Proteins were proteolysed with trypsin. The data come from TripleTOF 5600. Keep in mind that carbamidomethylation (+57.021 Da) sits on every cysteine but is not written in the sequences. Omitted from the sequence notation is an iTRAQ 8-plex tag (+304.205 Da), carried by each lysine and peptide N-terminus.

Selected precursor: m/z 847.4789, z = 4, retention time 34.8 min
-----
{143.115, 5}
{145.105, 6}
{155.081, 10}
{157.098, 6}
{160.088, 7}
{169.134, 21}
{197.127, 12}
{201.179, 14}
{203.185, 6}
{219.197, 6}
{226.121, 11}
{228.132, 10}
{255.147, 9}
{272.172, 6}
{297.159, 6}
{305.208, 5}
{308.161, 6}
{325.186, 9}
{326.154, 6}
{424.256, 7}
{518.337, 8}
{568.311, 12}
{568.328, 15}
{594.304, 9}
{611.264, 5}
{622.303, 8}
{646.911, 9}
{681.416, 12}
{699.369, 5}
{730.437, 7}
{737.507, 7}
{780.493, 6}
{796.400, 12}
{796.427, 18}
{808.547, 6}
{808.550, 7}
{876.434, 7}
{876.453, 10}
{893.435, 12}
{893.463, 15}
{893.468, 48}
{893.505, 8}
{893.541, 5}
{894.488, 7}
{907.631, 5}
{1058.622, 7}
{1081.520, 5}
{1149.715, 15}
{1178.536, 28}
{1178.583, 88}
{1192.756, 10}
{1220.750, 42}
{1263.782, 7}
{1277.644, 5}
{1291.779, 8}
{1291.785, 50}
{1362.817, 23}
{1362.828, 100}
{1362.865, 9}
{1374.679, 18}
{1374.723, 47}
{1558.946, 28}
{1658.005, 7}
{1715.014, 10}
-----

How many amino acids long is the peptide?
Number of residues: 29.

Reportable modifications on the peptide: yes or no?
No, none to report.

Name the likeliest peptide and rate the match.
KAVQGGAAAPVVGAVQPVPGMPPMPQAPR (confidence 99%)

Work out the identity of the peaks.
272.172 (y2) | 568.328 (y5) | 699.369 (y6) | 796.400 (y7) | 893.468 (y8) | 1081.520 (y10) | 1178.583 (y11) | 1277.644 (y12) | 1374.723 (y13) | 737.507 (b1) | 808.550 (b2) | 907.631 (b3) | 518.337 (b4++) | 1149.715 (b6) | 1220.750 (b7) | 1291.785 (b8) | 1362.828 (b9) | 730.437 (b10++) | 1558.946 (b11) | 1658.005 (b12) | 1715.014 (b13) | 893.541 (b14++) | 255.147 (y2-NH3) | 876.434 (y8-NH3) | 1192.756 (a7) | 155.081 (internal-PG) | 157.098 (internal-VG) | 169.134 (internal-PV-CO) | 197.127 (internal-PV) | 228.132 (internal-VQ) | 325.186 (internal-VQP) | 326.154 (internal-MPP) | 424.256 (internal-VQPV) | 611.264 (internal-PGMPPM) | 622.303 (internal-PPMPQA)

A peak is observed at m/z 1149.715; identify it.
What appears at m/z 1149.715 is b6, namely the first 6 residues (KAVQGG), charge 1+.

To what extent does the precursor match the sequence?
The calculated m/z equals 847.4808; accordingly, the error equals -2.2 ppm.